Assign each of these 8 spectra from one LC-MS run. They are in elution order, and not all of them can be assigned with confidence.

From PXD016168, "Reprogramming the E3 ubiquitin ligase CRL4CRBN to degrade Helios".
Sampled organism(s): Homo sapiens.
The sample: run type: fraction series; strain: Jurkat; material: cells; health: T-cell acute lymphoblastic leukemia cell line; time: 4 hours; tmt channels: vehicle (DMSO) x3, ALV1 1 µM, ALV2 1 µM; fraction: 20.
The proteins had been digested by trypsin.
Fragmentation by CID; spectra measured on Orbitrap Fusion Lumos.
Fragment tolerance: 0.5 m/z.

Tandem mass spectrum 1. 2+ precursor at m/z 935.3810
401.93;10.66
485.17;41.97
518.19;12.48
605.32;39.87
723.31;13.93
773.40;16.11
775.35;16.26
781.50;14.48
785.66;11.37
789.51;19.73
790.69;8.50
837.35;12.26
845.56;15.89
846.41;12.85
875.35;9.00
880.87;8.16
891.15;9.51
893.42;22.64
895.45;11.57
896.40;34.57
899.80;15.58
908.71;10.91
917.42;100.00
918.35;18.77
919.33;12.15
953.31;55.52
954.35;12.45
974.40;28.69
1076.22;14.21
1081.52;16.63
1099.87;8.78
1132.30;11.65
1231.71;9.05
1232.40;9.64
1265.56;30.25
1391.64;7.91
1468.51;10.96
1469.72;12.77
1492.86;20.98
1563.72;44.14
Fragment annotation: y7 = 896.40, y8 +G = 953.31, y9 +Q = 1081.52, y11 +PS = 1265.56, b2 +[TMT6plex]-QC[Carbamidomethyl] = 518.19, b3 +S = 605.32, b5 +PS = 789.51, b6 +Q = 917.42, b7 +G = 974.40, b9 +PC[Carbamidomethyl] = 1231.71, b10 +C[Carbamidomethyl] = 1391.64, b11 +T = 1492.86, b12 +A = 1563.72, b5 M+1 = 790.69, b6 M+1 = 918.35, y8 M+1 = 954.35
Sequences that fit:
* [TMT6plex]-QC[Carbamidomethyl]SPSQGPC[Carbamidomethyl]C[Carbamidomethyl]TAQC[Carbamidomethyl], 0.99
Chemical formula: C68[13C]4H117N22[15N]O27S4
Error: -0.1 ppm
Bonds covered: 9 of 13
Stretches of unproven order: Q1-C2, P4-S5, P8-C9, Q13-C14

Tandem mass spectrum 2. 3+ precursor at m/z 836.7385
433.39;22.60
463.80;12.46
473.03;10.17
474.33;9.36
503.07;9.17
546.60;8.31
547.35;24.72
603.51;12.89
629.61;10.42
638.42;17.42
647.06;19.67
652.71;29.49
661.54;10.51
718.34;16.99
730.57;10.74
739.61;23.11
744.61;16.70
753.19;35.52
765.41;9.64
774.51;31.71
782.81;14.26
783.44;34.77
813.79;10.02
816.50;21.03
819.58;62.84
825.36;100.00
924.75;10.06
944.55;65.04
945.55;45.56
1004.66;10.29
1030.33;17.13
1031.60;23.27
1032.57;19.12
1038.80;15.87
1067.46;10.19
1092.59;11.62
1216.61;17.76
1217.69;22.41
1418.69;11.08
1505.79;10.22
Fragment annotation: y2 +GK[TMT6plex] = 433.39, y3 +N = 547.35, y4 +N = 661.54, y5 +G = 718.34, y7^2+ +NN[Deamidated] = 474.33, y8 +G = 1004.66, y8^2+ = 503.07, y9^2+ +S = 546.60, y10^2+ +N = 603.51, y11^2+ +S = 647.06, y13^2+ +GQ = 739.61, y14^2+ +S = 782.81, b8 = 944.55, b8^2+ = 473.03, b9 +S = 1031.60, b11 +GQ = 1216.61, b12^2+ +S = 652.71, b14^2+ +NS = 753.19, b18^2+ = 924.75, b20^2+ +NN = 1038.80, b21^2+ +G = 1067.46, y6-17 = 816.50, y13-18^2+ = 730.57, b8 M+1 = 945.55, b9 M+1 = 1032.57
Sequences that fit:
* [TMT6plex]-GPSGTDTVSGQSNSGNN[Deamidated]GNNGK[TMT6plex], 0.75
* [TMT6plex]-GPSGTDTVSGQSNSGN[Deamidated]NGNNGK[TMT6plex], 0.05
* [TMT6plex]-GPSGTDTVSGQSN[Deamidated]SGNNGNNGK[TMT6plex], 0.05
Same sequence; the site is what is uncertain.

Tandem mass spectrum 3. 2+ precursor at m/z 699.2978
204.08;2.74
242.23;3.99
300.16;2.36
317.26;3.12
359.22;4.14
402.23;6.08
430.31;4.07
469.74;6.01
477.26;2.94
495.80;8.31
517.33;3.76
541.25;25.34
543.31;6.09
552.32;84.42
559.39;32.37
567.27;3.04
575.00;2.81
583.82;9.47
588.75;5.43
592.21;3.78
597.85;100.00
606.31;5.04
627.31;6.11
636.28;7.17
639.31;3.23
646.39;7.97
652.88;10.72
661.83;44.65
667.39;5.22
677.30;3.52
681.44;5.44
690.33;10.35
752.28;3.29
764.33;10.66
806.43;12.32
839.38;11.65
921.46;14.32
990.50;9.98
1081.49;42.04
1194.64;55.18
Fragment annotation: y2 +QG = 204.08, y3 +L = 317.26, y4 +C[Carbamidomethyl] = 477.26, y5 +D = 592.21, y6 +C[Carbamidomethyl] = 752.28, y7 +S = 839.38, b1 +[TMT6plex]-E = 359.22, b2 +A = 430.31, b3 +E = 559.39, b4 +S = 646.39, b5 +C[Carbamidomethyl] = 806.43, b6 +D = 921.46, b7 +C[Carbamidomethyl] = 1081.49, b8 +L = 1194.64, y3-17 = 300.16, b3-18 = 541.25, a2 = 402.23, precursor-18^2+ = 690.33
Sequences that fit:
* [TMT6plex]-EAESC[Carbamidomethyl]DC[Carbamidomethyl]LQG, 0.99
Chemical formula: C51[13C]4H89N14[15N]O23S2
Error: +0.6 ppm
Bonds covered: 8 of 9
Stretches of unproven order: Q9-G10

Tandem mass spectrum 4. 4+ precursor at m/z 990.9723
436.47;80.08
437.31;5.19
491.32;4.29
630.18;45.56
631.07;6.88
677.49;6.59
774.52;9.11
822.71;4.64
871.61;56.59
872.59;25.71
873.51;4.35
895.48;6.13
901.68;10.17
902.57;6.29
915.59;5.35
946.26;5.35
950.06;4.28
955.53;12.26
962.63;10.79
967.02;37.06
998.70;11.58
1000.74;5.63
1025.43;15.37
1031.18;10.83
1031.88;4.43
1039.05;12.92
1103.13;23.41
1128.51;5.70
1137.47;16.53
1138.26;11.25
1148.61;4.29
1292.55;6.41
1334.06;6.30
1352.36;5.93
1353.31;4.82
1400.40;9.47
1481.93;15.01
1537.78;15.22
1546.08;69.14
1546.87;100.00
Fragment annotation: y2 +DK[TMT6plex] = 491.32, y4 +GE = 677.49, y5 +P = 774.52, y6 +P = 871.61, y6^2+ = 436.47, y7 +E = 1000.74, y22^2+ = 1352.36, b7 = 901.68, b8^2+ +K[TMT6plex] = 630.18, b20^2+ = 1292.55, b24^2+ = 1546.08, y17-98^2+ = 1031.18, b18-98^2+ = 1137.47, y6 M+1 = 872.59, b7 M+1 = 902.57
Sequences that fit:
* [TMT6plex]-ITETGAVK[TMT6plex]PTGEC[Carbamidomethyl]SGEQS[Phospho]PDTNYEPPGEDK[TMT6plex], 0.60
* [TMT6plex]-ITETGAVK[TMT6plex]PTGEC[Carbamidomethyl]S[Phospho]GEQSPDTNYEPPGEDK[TMT6plex], 0.15
* [TMT6plex]-ITETGAVK[TMT6plex]PTGEC[Carbamidomethyl]SGEQSPDT[Phospho]NYEPPGEDK[TMT6plex], 0.05
Same sequence; the site is what is uncertain.

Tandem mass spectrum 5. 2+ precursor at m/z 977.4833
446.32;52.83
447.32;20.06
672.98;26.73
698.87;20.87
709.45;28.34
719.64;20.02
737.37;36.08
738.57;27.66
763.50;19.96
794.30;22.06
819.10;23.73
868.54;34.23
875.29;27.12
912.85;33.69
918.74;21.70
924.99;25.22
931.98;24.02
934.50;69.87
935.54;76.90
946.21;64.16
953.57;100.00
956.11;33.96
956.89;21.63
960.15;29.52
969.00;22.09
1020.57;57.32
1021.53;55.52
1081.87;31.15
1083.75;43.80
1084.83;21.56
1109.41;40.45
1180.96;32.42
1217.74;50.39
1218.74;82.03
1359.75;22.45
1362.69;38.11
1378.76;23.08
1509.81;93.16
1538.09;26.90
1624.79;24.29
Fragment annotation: y7 = 934.50, y10 +PGE = 1217.74, b2 +[TMT6plex]-TD = 446.32, b5 +FGS = 737.37, b8 +PGE = 1020.57, b11 +PQ[Deamidated]I = 1359.75, a5 = 709.45, b2 M+1 = 447.32
Sequences that fit:
* [TMT6plex]-TDFGSPGEPQ[Deamidated]IIFC[Carbamidomethyl]R, 0.60

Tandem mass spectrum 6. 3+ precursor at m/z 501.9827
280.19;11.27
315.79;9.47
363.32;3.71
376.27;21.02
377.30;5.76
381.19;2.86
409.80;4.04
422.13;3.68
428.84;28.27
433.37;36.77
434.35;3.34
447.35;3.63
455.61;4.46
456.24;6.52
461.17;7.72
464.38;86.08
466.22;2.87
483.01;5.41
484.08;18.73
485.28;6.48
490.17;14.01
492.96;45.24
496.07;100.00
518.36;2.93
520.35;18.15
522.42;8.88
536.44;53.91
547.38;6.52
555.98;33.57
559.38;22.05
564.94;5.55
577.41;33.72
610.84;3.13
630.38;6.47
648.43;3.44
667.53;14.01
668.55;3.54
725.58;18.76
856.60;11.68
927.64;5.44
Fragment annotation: y1 +K[TMT6plex] = 376.27, y2 +G = 433.37, y3 +S = 520.35, y4 +G = 577.41, y5 +A = 648.43, b4 = 668.55, b5 +G = 725.58, b5^2+ = 363.32, b6 +M = 856.60, b6^2+ = 428.84, b7 +A = 927.64, b7^2+ = 464.38, b8^2+ +G = 492.96, b9^2+ +S = 536.44, b10^2+ +G = 564.94, y4-18 = 559.38, y5-18 = 630.38, y5-18^2+ = 315.79, y7-18^2+ = 409.80, b8-18^2+ = 484.08, b10-18^2+ = 555.98, precursor-18^3+ = 496.07, y1 M+1 = 377.30, y2 M+1 = 434.35
Sequences that fit:
* [TMT6plex]-LLVLGMAGSGK[TMT6plex], 0.99
Chemical formula: C62[13C]8H124N14[15N]2O17S
Error: +0.2 ppm
Bonds covered: 7 of 10
Stretches of unproven order: L1-L4

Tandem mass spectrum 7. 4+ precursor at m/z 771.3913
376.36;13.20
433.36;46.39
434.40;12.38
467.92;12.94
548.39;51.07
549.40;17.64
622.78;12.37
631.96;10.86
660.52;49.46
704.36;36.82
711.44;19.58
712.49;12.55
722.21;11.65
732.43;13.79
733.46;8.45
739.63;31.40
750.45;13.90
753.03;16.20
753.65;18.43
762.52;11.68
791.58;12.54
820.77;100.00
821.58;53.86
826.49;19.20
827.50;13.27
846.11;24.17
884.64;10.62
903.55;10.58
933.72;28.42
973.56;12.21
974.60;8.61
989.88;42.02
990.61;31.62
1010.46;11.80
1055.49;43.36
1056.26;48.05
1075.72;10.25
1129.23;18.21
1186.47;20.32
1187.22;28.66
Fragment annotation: y1 +K[TMT6plex] = 376.36, y2 +G = 433.36, y3 +D = 548.39, y4 +Y = 711.44, y5 +D = 826.49, y6 +F = 973.56, y10^2+ = 722.21, b5 = 750.45, b7^2+ +IA = 467.92, b13^2+ = 820.77, b16^2+ +PQL = 989.88, b17^2+ +M = 1055.49, b19^2+ +FD = 1186.47, b5-18 = 732.43, y2 M+1 = 434.40, y3 M+1 = 549.40, y5 M+1 = 827.50, y6 M+1 = 974.60
Sequences that fit:
* [TMT6plex]-FTGTNIAPDEHVQPQLMFDYDGK[TMT6plex] as its M+1 isotope, 0.65
* [TMT6plex]-FTGTNIAPDEHVQ[Deamidated]PQLMFDYDGK[TMT6plex], 0.10
* [TMT6plex]-FTGTNIAPDEHVQPQ[Deamidated]LMFDYDGK[TMT6plex], 0.10
A deamidated peptide is hard to tell from a heavier isotope of the unmodified one.

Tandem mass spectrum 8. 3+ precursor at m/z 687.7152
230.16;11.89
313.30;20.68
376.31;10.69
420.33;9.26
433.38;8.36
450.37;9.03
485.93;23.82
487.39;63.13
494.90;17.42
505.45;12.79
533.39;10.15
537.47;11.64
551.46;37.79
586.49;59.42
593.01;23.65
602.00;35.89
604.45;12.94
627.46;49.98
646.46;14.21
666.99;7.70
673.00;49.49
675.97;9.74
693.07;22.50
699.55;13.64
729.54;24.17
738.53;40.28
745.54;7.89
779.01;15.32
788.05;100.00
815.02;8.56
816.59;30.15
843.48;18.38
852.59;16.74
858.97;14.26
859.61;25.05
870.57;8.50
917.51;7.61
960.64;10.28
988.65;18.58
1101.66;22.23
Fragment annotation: none
Sequences that fit: no confident match